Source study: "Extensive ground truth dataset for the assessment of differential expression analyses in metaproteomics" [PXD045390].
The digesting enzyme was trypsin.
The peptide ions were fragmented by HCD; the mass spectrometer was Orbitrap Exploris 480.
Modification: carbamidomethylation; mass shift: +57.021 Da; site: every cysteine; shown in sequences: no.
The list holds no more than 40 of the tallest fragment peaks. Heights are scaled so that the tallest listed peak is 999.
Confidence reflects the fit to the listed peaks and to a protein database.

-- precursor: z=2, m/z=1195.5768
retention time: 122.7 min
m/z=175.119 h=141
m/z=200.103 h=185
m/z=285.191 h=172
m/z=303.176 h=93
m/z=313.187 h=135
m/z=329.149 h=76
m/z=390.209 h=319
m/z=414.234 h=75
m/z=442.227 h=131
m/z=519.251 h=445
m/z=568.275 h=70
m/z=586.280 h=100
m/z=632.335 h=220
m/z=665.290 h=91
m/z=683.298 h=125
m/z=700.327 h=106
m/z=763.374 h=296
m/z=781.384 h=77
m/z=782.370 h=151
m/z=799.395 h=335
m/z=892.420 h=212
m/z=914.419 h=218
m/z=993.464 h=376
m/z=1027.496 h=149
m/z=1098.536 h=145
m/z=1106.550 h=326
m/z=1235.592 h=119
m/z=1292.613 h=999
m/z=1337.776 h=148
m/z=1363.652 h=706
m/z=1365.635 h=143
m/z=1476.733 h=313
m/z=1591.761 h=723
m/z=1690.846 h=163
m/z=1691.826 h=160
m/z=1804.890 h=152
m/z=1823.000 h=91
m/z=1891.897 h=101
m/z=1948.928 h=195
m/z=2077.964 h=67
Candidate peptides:
* AGALEGSNVDLAGELTEMIESQR [99%]
PTMs: none
Bond coverage: 20 of 22
Precursor neutral mass: 2389.139 Da
Peaks accounted for:
- 175.12: y1
- 200.10: b3
- 285.19: a4
- 303.18: y2
- 313.19: b4
- 390.21: y3
- 414.23: a5
- 442.23: b5
- 519.25: y4
- 568.28: b7-H2O
- 586.28: b7
- 632.34: y5
- 683.30: b8-NH3
- 700.33: b8
- 763.37: y6
- 781.38: b9-H2O
- 782.37: b9-NH3
- 799.40: b9
- 892.42: y7
- 914.42: b10
- 993.46: y8
- 1027.50: b11
- 1098.54: b12
- 1106.55: y9
- 1235.59: y10
- 1292.61: y11
- 1363.65: y12
- 1476.73: y13
- 1591.76: y14
- 1690.85: y15
- 1804.89: y16
- 1891.90: y17
- 1948.93: y18
- 2077.96: y19